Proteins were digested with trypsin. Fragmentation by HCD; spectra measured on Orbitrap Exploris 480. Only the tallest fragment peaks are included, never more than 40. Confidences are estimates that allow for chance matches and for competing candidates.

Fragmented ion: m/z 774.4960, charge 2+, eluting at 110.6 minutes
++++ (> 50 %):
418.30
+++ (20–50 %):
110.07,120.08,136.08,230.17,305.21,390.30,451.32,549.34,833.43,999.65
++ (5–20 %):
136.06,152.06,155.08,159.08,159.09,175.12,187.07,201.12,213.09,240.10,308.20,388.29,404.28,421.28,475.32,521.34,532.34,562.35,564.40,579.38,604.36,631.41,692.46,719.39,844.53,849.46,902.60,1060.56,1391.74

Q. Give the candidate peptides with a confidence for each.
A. [TMTpro]-LMPPLIQK[TMTpro] (99%)

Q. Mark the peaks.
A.
* 451.32 = y1
* 579.38 = y2
* 692.46 = y3
* 902.60 = y5
* 999.65 = y6
* 418.30 = b1
* 549.34 = b2
* 562.35 = y2-NH3
* 390.30 = a1
* 521.34 = a2
* 308.20 = internal PPL
* 421.28 = internal PPLI
* 305.21 = cleaved tag

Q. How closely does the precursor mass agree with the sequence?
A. Calculated m/z 774.4956 implies an error of +0.5 ppm.

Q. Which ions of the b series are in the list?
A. b1 and b2.

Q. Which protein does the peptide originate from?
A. Transportin-1 (TNPO1, Q92973), residues 573 to 580 (other genes whose proteins hold it: 1).